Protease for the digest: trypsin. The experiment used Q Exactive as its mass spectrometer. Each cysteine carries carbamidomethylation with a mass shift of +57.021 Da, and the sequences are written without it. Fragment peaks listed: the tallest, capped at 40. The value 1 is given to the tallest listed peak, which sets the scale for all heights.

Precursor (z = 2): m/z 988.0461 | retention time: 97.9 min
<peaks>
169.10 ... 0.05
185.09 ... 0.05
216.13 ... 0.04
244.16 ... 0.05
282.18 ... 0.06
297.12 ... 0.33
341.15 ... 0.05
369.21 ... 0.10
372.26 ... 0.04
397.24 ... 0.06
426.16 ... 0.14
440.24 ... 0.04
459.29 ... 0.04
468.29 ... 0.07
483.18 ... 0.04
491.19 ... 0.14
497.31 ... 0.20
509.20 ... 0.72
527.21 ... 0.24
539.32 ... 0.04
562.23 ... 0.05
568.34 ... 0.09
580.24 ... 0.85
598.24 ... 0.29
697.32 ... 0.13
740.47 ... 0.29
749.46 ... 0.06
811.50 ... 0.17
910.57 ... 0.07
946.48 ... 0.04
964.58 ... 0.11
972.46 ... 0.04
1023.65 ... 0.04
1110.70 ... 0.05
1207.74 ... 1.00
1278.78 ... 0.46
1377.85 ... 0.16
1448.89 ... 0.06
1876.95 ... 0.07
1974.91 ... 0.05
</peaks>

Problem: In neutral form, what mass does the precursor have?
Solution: Using (m/z − 1.00728) × 2, the mass is 1974.078 Da.

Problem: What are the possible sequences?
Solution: [Gln->pyro-Glu]-QGQETAVAPSLVAPALSKPK
Estimated confidence: firm

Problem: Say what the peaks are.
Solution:
169.10,AP internal
185.09,PS internal
216.13,SK internal
244.16,y2
282.18,PAL internal
297.12,b3
369.21,APSL internal
372.26,y3
397.24,PSLV internal
426.16,b4
459.29,y4
497.31,PALSK internal
509.20,b5-H2O
527.21,b5
580.24,b6-H2O
598.24,b6
697.32,b7
740.47,y7
811.50,y8
910.57,y9
1023.65,y10
1207.74,y12
1278.78,y13
1377.85,y14
1448.89,y15

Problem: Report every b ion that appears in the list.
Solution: b3, b4, b5, b6 and b7.

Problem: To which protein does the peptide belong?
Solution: Microtubule-associated protein RP/EB family member 1 (Mapre1, Q66HR2), residues 131 to 150.